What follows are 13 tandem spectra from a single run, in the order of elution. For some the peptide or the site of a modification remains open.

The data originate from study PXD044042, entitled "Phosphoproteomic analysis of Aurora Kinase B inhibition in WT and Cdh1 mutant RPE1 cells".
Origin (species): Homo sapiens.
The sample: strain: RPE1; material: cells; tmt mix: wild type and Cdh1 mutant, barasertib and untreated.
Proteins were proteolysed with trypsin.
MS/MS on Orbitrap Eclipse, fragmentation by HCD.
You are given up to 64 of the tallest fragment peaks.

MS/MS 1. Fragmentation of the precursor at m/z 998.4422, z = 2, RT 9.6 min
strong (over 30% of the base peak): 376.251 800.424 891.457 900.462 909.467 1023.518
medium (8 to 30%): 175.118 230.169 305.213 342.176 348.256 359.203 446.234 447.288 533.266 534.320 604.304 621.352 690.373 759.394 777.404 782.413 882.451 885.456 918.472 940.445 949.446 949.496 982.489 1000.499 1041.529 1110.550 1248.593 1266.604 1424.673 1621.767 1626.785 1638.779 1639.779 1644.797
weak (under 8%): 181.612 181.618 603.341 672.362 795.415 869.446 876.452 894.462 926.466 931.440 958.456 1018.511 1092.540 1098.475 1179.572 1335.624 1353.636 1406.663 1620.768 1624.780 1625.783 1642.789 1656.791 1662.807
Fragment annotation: 175.118: y1 +R, 359.203: y3 +PS, 446.234: y4 +S, 533.266: y5 +S, 604.304: y6 +A, 800.424: y8 +PV, 376.251: b1 +[TMTpro]-A, 447.288: b2 +A, 534.320: b3 +S, 621.352: b4 +S, 342.176: y3-17, 782.413: y8-18, 869.446: y9-98, 926.466: y10-98, 1023.518: y11-98, 1110.550: y12-98, 603.341: b4-18, 690.373: b5-98, 777.404: b6-98, 1098.475: b9-98, 348.256: a1, 949.446: precursor-98^2+, 305.213: tag ion
Proposed peptide: [TMTpro]-AASSS[Phospho]SPGS[Phospho]PVASSPSR, 0.90; else [TMTpro]-AASSSS[Phospho]PGS[Phospho]PVASSPSR, 0.05
Cleavages seen: 10 of 16; Taxon: Homo sapiens

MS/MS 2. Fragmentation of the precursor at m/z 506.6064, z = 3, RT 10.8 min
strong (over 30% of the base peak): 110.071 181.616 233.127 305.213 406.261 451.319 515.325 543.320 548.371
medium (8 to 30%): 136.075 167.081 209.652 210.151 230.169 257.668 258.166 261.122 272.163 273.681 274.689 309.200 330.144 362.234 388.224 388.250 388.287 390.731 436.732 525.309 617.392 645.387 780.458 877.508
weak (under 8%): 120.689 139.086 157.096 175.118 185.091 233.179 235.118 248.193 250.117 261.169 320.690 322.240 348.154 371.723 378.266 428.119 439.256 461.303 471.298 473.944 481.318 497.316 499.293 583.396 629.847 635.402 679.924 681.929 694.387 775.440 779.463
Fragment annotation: 451.319: y1 +K[TMTpro], 548.371: y2 +P, 274.689: y2^2+, 406.261: b1 +[TMTpro]-T, 543.320: b2 +H, 272.163: b2^2+, 320.690: b3^2+ +P, 617.392: y3-98, 309.200: y3-98^2+, 780.458: y4-98, 390.731: y4-98^2+, 877.508: y5-98, 439.256: y5-98^2+, 525.309: b2-18, 436.732: b5-98^2+, 378.266: a1, 515.325: a2, 473.944: precursor-98^3+, 233.127: internal PY-28, 235.118: internal HP, 261.122: internal PY, 428.119: internal PYS[Phospho], 110.071: immonium H, 136.075: immonium Y, 305.213: tag ion
Proposed peptide: [TMTpro]-THPYS[Phospho]PK[TMTpro], 0.99
Cleavages seen: 5 of 6

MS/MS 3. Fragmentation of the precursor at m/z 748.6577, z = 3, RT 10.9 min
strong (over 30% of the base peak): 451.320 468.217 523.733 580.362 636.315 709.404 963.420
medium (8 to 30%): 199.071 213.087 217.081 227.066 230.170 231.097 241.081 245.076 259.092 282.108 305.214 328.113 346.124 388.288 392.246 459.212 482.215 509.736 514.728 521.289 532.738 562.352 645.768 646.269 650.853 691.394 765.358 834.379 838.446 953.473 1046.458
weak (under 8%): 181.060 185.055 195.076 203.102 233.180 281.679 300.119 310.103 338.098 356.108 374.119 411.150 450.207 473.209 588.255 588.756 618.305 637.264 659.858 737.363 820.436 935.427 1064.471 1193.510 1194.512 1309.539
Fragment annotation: 451.320: y1 +K[TMTpro], 580.362: y2 +E, 709.404: y3 +E, 838.446: y4 +E, 953.473: y5 +D, 392.246: b1 +[TMTpro]-S, 521.289: b2 +E, 636.315: b3 +D, 765.358: b4 +E, 562.352: y2-18, 281.679: y2-18^2+, 691.394: y3-18, 820.436: y4-18, 618.305: b3-18, 834.379: b5-98, 963.420: b6-98, 1064.471: b7-98, 1193.510: b8-98, 737.363: a4, 203.102: internal ET-28, 213.087: internal ET-18, 217.081: internal ED-28, 227.066: internal ED-18, 231.097: internal ET, 241.081: internal EE-18, 245.076: internal ED, 259.092: internal EE, 328.113: internal TED-18, 346.124: internal TED, 356.108: internal EDE-18, 374.119: internal EDE, 305.214: tag ion, 1194.512: b8-98 isotope
Proposed peptide: [TMTpro]-SEDES[Phospho]ETEDEEEK[TMTpro], 0.98
Cleavages seen: 9 of 12; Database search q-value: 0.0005; Taxon: Homo sapiens

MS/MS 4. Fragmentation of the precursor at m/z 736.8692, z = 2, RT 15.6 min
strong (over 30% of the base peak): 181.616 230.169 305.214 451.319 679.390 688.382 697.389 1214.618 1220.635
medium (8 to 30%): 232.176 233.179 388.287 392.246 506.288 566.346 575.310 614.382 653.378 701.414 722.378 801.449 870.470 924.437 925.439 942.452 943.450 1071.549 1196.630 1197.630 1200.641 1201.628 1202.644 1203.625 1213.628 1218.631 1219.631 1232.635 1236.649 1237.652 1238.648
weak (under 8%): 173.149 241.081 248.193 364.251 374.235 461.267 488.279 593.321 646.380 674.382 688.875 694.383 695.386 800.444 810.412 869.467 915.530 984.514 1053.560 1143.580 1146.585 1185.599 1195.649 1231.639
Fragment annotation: 451.319: y1 +K[TMTpro], 566.346: y2 +D, 653.378: y3 +S, 800.444: y4 +F, 392.246: b1 +[TMTpro]-S, 506.288: b2 +N, 869.467: y5-98, 488.279: b2-18, 575.310: b3-98, 722.378: b4-98, 924.437: b6-98, 364.251: a1, 305.214: tag ion
Proposed peptide: [TMTpro]-SNS[Phospho]FSDK[TMTpro], 0.99
Cleavages seen: 6 of 6; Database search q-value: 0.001; Taxon: Homo sapiens

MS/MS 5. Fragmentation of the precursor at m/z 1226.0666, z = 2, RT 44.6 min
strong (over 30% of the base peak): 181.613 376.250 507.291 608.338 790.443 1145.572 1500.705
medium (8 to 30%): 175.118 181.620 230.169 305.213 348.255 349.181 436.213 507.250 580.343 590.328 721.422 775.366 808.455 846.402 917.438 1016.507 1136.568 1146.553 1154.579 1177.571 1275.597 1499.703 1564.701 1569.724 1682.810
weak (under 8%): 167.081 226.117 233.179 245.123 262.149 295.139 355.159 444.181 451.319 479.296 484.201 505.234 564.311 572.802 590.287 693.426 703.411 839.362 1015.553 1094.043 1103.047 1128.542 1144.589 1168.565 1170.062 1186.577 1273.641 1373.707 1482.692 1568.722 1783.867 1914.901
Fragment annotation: 175.118: y1 +R, 262.149: y2 +S, 349.181: y3 +S, 436.213: y4 +S, 507.250: y5 +A, 839.362: y8 +GQM[Oxidation], 376.250: b1 +[TMTpro]-A, 507.291: b2 +M, 608.338: b3 +T, 721.422: b4 +L, 245.123: y2-17, 590.287: y6-64, 775.366: y8-64, 846.402: y9-64, 917.438: y10-64, 1016.507: y11-64, 1499.703: y15-64, 590.328: b3-18, 703.411: b4-18, 790.443: b5-98, 1015.553: b7-98, 1144.589: b8-98, 1273.641: b9-98, 348.255: a1, 479.296: a2, 580.343: a3, 693.426: a4, 355.159: internal PQE, 484.201: internal PQEE, 305.213: tag ion
Proposed peptide: [TMTpro]-AMTLS[Phospho]PQEEVAAGQM[Oxidation]ASSSR, 0.99
Cleavages seen: 10 of 19; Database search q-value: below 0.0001; Taxon: Homo sapiens

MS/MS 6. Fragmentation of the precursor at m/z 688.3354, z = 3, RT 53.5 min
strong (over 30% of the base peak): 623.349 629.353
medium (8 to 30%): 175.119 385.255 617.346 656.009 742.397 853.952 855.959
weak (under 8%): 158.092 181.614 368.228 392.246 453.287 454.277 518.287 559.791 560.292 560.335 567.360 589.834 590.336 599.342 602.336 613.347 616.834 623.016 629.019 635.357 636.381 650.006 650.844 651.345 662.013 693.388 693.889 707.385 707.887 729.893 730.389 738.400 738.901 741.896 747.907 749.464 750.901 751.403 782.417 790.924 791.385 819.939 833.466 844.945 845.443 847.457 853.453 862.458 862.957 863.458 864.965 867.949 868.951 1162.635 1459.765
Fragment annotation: 175.119: y1 +R, 385.255: y3 +PL, 392.246: b1 +[TMTpro]-S, 560.335: b3 +PA, 559.791: b8^2+, 158.092: y1-17, 368.228: y3-17, 454.277: y4-98, 567.360: y5-98, 650.844: b10-98^2+, 707.385: b11-98^2+, 560.292: b8^2+ isotope
Proposed peptide: [TMTpro]-SPAEGSERLS[Phospho]LS[Phospho]PLR, 0.90
Cleavages seen: 5 of 14; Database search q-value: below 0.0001; Taxon: Homo sapiens

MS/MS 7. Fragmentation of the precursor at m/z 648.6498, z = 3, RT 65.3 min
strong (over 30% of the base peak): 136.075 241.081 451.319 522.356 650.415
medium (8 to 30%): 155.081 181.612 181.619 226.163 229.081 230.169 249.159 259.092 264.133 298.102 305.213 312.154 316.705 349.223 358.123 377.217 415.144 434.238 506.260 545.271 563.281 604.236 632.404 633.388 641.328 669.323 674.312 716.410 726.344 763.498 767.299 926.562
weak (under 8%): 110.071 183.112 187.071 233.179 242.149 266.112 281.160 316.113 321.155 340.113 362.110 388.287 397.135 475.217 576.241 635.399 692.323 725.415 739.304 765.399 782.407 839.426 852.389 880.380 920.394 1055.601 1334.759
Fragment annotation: 451.319: y1 +K[TMTpro], 226.163: y1^2+, 522.356: y2 +A, 650.415: y3 +Q, 763.498: y4 +I, 926.562: y5 +Y, 1055.601: y6 +E, 765.399: y10^2+, 229.081: b2 +[Acetyl]-GE, 358.123: b3 +E, 415.144: b4 +G, 632.404: y3-18, 633.388: y3-17, 1334.759: y9-98, 716.410: y10-98^2+, 340.113: b3-18, 397.135: b4-18, 920.394: b9-98, 155.081: internal GP, 187.071: internal EG, 241.081: internal EE-18, 242.149: internal IQ, 259.092: internal EE, 298.102: internal EEG-18, 316.113: internal EEG, 362.110: internal PPS[Phospho], 604.236: internal PPS[Phospho]LE, 767.299: internal PPS[Phospho]LEY, 136.075: immonium Y, 305.213: tag ion
Proposed peptide: [Acetyl]-GEEGPPS[Phospho]LEYIQAK[TMTpro], 0.99
Cleavages seen: 9 of 13; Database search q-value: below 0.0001; Taxon: Homo sapiens

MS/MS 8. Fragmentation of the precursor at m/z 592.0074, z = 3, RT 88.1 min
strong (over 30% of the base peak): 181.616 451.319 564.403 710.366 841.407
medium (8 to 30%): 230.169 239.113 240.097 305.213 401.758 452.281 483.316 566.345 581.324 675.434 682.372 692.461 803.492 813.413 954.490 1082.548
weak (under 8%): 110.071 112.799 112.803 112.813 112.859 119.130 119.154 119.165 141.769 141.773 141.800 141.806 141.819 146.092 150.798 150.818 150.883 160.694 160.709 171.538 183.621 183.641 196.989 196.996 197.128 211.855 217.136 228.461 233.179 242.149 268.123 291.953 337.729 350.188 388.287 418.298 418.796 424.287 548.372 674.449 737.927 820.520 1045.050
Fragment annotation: 451.319: y1 +K[TMTpro], 564.403: y2 +I, 692.461: y3 +Q, 820.520: y4 +Q, 452.281: b1 +[TMTpro]-F, 581.324: b2 +E, 710.366: b3 +E, 841.407: b4 +M, 954.490: b5 +I, 1082.548: b6 +Q, 674.449: y3-18, 675.434: y3-17, 803.492: y4-17, 424.287: a1, 682.372: a3, 813.413: a4, 242.149: internal IQ, 305.213: tag ion
Proposed peptide: [TMTpro]-FEEMIQQIK[TMTpro], 0.99
Cleavages seen: 8 of 8; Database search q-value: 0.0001; Taxon: Homo sapiens

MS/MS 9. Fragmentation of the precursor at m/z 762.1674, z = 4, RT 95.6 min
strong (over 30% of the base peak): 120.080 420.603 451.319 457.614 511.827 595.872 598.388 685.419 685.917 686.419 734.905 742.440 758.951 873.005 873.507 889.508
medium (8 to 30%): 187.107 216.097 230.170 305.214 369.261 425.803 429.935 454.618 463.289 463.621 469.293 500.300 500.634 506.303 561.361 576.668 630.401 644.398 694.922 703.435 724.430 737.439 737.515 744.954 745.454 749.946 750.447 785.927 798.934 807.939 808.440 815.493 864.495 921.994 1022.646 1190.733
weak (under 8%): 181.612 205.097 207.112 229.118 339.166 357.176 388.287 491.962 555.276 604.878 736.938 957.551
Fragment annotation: 451.319: y1 +K[TMTpro], 598.388: y2 +F, 685.419: y3 +S, 742.440: y4 +G, 889.508: y5 +F, 737.515: b1 +[TMTpro]-K[TMTpro], 369.261: b1^2+, 425.803: b2^2+ +L, 1022.646: b4 +GD, 511.827: b4^2+, 561.361: b5^2+ +V, 807.939: b9^2+, 921.994: b11^2+ +ID, 724.430: y4-18, 1190.733: b6-98, 595.872: b6-98^2+, 644.398: b7-98^2+, 694.922: b8-98^2+, 734.905: b8-18^2+, 758.951: b9-98^2+, 798.934: b9-18^2+, 815.493: b10-98^2+, 873.005: b11-98^2+, 187.107: internal VS, 205.097: internal FG, 216.097: internal SQ, 229.118: internal ID, 357.176: internal QID, 555.276: internal PTQID, 120.080: immonium F, 305.214: tag ion, 808.440: b9^2+ isotope, 873.507: b11-98^2+ isotope
Proposed peptide: [TMTpro]-K[TMTpro]LGDVS[Phospho]PTQIDVSQFGSFK[TMTpro], 0.98
Cleavages seen: 11 of 18; Taxon: Homo sapiens

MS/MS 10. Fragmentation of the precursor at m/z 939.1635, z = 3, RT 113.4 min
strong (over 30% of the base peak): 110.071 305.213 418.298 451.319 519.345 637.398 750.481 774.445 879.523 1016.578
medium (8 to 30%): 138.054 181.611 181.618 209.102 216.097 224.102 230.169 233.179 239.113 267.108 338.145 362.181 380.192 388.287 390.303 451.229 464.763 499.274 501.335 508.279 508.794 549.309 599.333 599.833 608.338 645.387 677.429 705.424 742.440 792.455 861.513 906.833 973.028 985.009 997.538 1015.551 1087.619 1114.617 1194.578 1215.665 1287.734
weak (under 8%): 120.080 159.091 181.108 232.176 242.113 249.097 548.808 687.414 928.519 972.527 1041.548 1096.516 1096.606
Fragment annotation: 451.319: y1 +K[TMTpro], 637.398: y2 +W, 750.481: y3 +L, 879.523: y4 +E, 1016.578: y5 +H, 508.794: y5^2+, 1087.619: y6 +A, 1287.734: y8 +SL, 972.527: y15^2+, 418.298: b1 +[TMTpro]-L, 519.345: b2 +T, 705.424: b3 +W, 861.513: y4-18, 501.335: b2-18, 687.414: b3-18, 774.445: b4-98, 928.519: b6-98, 1015.551: b7-98, 1114.617: b8-98, 1194.578: b8-18, 1215.665: b9-98, 390.303: a1, 677.429: a3, 181.108: internal AH-28, 209.102: internal AH, 216.097: internal TN, 224.102: internal PGS-18, 239.113: internal HE-28, 242.113: internal PGS, 249.097: internal HE-18, 267.108: internal HE, 338.145: internal AHE, 362.181: internal HEL-18, 380.192: internal HEL, 451.229: internal LAHE, 110.071: immonium H, 159.091: immonium W, 305.213: tag ion, 973.028: y15^2+ isotope
Proposed peptide: [TMTpro]-LTWS[Phospho]PGSVTNTSLAHELWK[TMTpro], 0.98
Cleavages seen: 11 of 18; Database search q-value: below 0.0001; Taxon: Homo sapiens

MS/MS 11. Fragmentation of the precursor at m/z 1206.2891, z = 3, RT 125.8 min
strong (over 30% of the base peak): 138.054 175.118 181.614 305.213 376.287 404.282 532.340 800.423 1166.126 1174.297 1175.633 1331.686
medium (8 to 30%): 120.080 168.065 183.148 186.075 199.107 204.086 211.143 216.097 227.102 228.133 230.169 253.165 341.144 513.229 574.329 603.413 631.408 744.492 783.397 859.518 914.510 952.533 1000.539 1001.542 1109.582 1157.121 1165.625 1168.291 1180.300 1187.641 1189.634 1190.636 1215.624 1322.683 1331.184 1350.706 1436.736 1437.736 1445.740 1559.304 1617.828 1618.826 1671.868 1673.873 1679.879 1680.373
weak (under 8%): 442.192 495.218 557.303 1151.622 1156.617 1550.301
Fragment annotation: 175.118: y1 +R, 574.329: y5, 800.423: y7 +PE, 1000.539: y9 +SL, 1436.736: y13, 404.282: b1 +[TMTpro]-V, 532.340: b2 +Q, 631.408: b3 +V, 744.492: b4 +L, 859.518: b5 +D, 1189.634: b8 +TND, 557.303: y5-17, 783.397: y7-17, 1331.686: y12-18, 1165.625: y21-98^2+, 376.287: a1, 603.413: a3, 341.144: internal PEN, 442.192: internal PENT, 513.229: internal PENTA, 120.080: immonium F, 305.213: tag ion, 1001.542: y9 isotope, 1190.636: b8 isotope
Proposed peptide: [TMTpro]-VQVLDTNDLRPLFS[Phospho]PTSYSVSLPENTAIR, 0.70; else [TMTpro]-VQVLDTNDLRPLFSPT[Phospho]SYSVSLPENTAIR, 0.15; else [TMTpro]-VQVLDTNDLRPLFSPTSYS[Phospho]VSLPENTAIR, 0.05
Taxon: Homo sapiens

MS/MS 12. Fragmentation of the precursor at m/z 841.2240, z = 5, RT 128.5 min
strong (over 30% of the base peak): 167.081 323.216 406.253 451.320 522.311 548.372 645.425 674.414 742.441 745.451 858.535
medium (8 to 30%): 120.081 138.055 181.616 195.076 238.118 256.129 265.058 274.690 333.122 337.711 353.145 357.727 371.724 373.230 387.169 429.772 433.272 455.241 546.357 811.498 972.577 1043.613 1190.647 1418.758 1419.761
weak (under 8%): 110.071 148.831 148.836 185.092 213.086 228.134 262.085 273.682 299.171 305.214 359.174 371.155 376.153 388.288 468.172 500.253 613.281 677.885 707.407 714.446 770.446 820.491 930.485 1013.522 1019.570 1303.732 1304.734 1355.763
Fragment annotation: 451.320: y1 +K[TMTpro], 548.372: y2 +P, 274.690: y2^2+, 645.425: y3 +P, 323.216: y3^2+, 455.241: y5^2+ +PS[Phospho], 433.272: b1 +[TMTpro]-Q, 546.357: b2 +L, 674.414: b3 +Q, 745.451: b4 +A, 858.535: b5 +I, 972.577: b6 +N, 1043.613: b7 +A, 1190.647: b8 +M[Oxidation], 1303.732: b9 +I, 1418.758: b10 +D, 714.446: y4-98, 357.727: y4-98^2+, 811.498: y5-98, 406.253: y5-98^2+, 167.081: internal PS-18, 185.092: internal PS, 213.086: internal DP, 228.134: internal IN, 238.118: internal PSA-18, 256.129: internal PSA, 265.058: internal PS[Phospho], 299.171: internal AIN, 333.122: internal NAM[Oxidation], 371.155: internal PDGT, 376.153: internal M[Oxidation]ID, 613.281: internal PDGTLE, 120.081: immonium F, 305.214: tag ion, 1304.734: b9 isotope, 1419.761: b10 isotope
Proposed peptide: [TMTpro]-QLQAINAM[Oxidation]IDPDGTLEALNNMGFPSAM[Oxidation]LPS[Phospho]PPK[TMTpro], 0.60; else [TMTpro]-QLQAINAM[Oxidation]IDPDGTLEALNNM[Oxidation]GFPSAMLPS[Phospho]PPK[TMTpro], 0.25

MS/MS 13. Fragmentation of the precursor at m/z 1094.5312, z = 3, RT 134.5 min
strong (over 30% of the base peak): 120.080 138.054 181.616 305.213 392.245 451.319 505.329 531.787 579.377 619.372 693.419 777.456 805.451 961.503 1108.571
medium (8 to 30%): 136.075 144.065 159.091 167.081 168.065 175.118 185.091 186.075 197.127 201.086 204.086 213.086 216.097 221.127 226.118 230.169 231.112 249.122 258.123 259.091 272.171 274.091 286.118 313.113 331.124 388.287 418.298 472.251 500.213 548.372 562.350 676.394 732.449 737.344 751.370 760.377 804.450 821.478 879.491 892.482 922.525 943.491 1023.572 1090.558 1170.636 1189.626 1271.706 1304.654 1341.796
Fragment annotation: 451.319: y1 +K[TMTpro], 579.377: y2 +Q, 693.419: y3 +N, 821.478: y4 +Q, 922.525: y5 +T, 1023.572: y6 +T, 1170.636: y7 +F, 392.245: b1 +[TMTpro]-S, 505.329: b2 +L, 619.372: b3 +N, 805.451: b4 +W, 892.482: b5 +S, 562.350: y2-17, 676.394: y3-17, 804.450: y4-17, 961.503: b6-98, 1108.571: b7-98, 777.456: a4, 201.086: internal AE, 216.097: internal NT, 221.127: internal TF-28, 231.112: internal TF-18, 249.122: internal TF, 259.091: internal EE, 313.113: internal DNT-18, 331.124: internal DNT, 120.080: immonium F, 159.091: immonium W, 305.213: tag ion
Proposed peptide: [TMTpro]-SLNWSS[Phospho]FVDNTFAEEFTTQNQK[TMTpro], 0.90; else [TMTpro]-SLNWSSFVDNT[Phospho]FAEEFTTQNQK[TMTpro], 0.05
Cleavages seen: 12 of 21; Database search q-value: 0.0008; Taxon: Homo sapiens